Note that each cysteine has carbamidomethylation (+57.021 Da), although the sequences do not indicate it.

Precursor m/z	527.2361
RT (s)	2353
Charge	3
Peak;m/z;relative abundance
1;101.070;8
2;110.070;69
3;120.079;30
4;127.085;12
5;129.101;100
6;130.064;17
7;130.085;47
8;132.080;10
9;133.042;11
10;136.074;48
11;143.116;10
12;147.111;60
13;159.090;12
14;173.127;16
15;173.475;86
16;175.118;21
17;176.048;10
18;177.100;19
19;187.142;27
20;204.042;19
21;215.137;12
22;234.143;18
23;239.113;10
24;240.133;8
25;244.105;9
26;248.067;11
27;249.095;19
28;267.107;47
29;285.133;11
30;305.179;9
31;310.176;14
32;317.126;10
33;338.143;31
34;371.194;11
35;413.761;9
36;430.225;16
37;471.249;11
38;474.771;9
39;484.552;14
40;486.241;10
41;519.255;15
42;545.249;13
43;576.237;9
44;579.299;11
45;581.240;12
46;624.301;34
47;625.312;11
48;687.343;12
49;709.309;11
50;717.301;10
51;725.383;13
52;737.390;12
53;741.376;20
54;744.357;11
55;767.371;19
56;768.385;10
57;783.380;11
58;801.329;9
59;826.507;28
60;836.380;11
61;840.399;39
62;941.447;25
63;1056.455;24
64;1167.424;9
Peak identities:
110.070: imm(H)
129.101: y1-H2O
130.085: y1-NH3
136.074: imm(Y)
147.111: y1
159.090: imm(W)
239.113: a2
249.095: b2-H2O
267.107: b2
338.143: b3
430.225: y4
545.249: y5
581.240: b5
801.329: b7
836.380: y8
1056.455: y10
Putative peptide: [+42.0106]-SHAWGYGPHDGPEK, 99%
Mods: acetylation on the N-terminus
Calculated mass: 1578.6852 Da
Explained intensity: 41%
Protein match: Carbonic anhydrase (H4Q32_004144, A0ABQ8MXP8)
Residues: 2-15
Protein's organism: Labeo rohita
Precursor neutral mass: 1578.686 Da

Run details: Sample origin: Labeo rohita. Digested with trypsin. Instrument: Orbitrap Fusion (fragmentation by HCD).